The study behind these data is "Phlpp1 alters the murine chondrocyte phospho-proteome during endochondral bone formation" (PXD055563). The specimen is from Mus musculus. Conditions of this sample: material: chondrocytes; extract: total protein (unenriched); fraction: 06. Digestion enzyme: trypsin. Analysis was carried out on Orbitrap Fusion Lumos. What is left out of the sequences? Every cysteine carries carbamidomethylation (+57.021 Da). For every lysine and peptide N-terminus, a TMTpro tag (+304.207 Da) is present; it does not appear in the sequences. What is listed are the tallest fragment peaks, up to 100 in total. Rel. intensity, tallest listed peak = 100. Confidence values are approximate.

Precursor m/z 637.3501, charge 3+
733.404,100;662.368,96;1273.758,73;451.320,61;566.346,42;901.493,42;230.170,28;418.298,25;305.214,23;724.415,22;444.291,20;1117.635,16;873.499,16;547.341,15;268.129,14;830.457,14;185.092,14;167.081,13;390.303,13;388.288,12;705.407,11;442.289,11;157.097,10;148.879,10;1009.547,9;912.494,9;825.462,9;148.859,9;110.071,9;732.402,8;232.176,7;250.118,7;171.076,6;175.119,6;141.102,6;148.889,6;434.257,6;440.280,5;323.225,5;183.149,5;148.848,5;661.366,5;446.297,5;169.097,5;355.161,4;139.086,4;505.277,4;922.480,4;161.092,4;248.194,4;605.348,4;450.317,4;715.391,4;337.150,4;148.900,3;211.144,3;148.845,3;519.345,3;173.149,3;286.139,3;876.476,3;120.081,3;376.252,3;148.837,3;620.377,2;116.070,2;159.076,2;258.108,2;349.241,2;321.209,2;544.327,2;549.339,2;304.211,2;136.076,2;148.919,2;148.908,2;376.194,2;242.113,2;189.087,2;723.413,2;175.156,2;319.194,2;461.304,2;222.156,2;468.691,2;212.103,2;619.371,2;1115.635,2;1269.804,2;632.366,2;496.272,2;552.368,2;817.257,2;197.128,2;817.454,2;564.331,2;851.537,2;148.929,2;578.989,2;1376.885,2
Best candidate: IEDAPAPSTSADK
Est. probability: 99%
Chemical formula: C70[13C]14H138N16[15N]4O29
Calculated mass: 1909.0290 Da
Precursor error: -0.3 ppm
Explained intensity: 62%
Cleavages seen: 12 of 12
From protein: Nuclear autoantigenic sperm protein (Nasp, Q99MD9)
Explained peaks:
internal-AP-CO	141.102
internal-PS-CO	157.097
internal-SA	159.076
internal-ST-CO	161.092
internal-PS-H2O	167.081
internal-AP	169.097
internal-ST-H2O	171.076
internal-PS	185.092
internal-ST	189.087
internal-PST-H2O	268.129
internal-PST	286.139
cleaved tag	305.214
y3++	319.194
internal-DAPA	355.161
a1	390.303
b1	418.298
y1	451.320
y7-H2O++	496.272
y7++	505.277
a2	519.345
b2	547.341
y2	566.346
y3-H2O	619.371
b3	662.368
a4	705.407
b4-H2O	715.391
y4	724.415
b4	733.404
y5	825.462
b5	830.457
a6	873.499
b6	901.493
y6	912.494
y7	1009.547